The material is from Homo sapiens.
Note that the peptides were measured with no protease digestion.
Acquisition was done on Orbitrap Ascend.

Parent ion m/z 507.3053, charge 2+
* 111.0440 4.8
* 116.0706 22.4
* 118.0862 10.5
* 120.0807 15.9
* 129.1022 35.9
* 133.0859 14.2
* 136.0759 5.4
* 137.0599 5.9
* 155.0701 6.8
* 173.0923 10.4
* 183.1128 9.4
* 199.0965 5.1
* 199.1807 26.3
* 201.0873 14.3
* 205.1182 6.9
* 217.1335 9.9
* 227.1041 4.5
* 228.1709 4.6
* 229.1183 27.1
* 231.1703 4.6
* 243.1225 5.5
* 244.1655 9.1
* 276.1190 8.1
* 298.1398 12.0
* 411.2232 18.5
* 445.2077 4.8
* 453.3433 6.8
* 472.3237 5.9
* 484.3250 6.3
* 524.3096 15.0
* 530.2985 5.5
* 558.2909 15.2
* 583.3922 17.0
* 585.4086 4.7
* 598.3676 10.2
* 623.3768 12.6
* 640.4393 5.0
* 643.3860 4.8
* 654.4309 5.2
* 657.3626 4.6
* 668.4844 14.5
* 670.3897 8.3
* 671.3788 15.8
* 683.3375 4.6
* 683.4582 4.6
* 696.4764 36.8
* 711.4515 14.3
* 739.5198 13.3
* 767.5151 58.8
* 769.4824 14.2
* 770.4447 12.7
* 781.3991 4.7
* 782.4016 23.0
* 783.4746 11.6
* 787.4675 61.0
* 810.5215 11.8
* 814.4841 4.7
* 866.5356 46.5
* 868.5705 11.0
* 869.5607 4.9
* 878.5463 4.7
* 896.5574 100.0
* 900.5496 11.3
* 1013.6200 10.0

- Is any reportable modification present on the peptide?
  None to report.

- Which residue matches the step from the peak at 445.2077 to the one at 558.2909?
  Here the gap is 113.0832, a match for leucine or isoleucine (L/I) with its residue mass of 113.0841.

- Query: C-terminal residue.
  Proline, written P.

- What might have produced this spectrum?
  FPEAIIVKP
Match probability: 0.99

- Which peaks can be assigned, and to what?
  116.0706: y1
120.0807: imm(F)
217.1335: a2
244.1655: y2
445.2077: b4
530.2985: a5
558.2909: b5
640.4393: y6
643.3860: a6
671.3788: b6
769.4824: y7
770.4447: b7
866.5356: y8
Probable second peptide in the scan: LLTRVIAEV/2 at m/z 507.32, with y1 118.0862, b4 484.3250, b5 583.3922, b6 696.4764, b7 767.5151, y7 787.4675, b8 896.5574, y8 900.5496